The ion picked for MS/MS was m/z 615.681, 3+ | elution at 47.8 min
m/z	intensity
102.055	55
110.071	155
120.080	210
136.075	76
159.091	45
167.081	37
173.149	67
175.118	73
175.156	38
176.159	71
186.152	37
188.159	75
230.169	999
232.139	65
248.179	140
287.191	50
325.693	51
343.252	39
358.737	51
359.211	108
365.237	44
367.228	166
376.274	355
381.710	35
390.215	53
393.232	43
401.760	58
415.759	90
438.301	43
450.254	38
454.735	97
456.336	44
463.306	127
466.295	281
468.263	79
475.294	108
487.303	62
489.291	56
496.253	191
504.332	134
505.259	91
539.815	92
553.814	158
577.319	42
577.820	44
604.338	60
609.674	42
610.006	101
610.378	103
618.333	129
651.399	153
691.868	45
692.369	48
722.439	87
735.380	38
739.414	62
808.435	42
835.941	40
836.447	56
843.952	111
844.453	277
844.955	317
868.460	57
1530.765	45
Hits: {"(tmt)-EK(tmt)NFEEFSK(tmt)": "99%"}
Modified residues: a TMT 6/10/11-plex tag on the N-terminus, a TMT 6/10/11-plex tag on K2 and a TMT 6/10/11-plex tag on K9 | Formula: C76[13C]12H136N15[15N]3O24 | Monoisotopic mass: 1844.0288 Da | Intensity explained: 42% | Organism: Mus musculus | Observed mass: 1844.021 Da
Explained peaks: 102.055 -> imm E, 120.080 -> imm F, 230.169 -> whole tag, 358.737 -> b2^2, 359.211 -> b1, 376.274 -> y1, 415.759 -> b3^2, 463.306 -> y2, 489.291 -> b4^2, 553.814 -> b5^2, 609.674 -> prec-18^3, 610.006 -> prec-17^3, 610.378 -> y3, 618.333 -> b6^2, 691.868 -> b7^2, 692.369 -> b7^2 M+1, 735.380 -> b8^2, 739.414 -> y4, 868.460 -> y5

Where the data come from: Sample organism: Mus musculus. Experimental condition: material: CD4+ T cell blasts; extract: streptavidin affinity purification; mixed: p110δ-AviTag vs control pull-down, unstimulated vs TCR-stimulated. Proteolysis was carried out with trypsin. Acquisition details: instrument Q Exactive Plus, fragmentation HCD.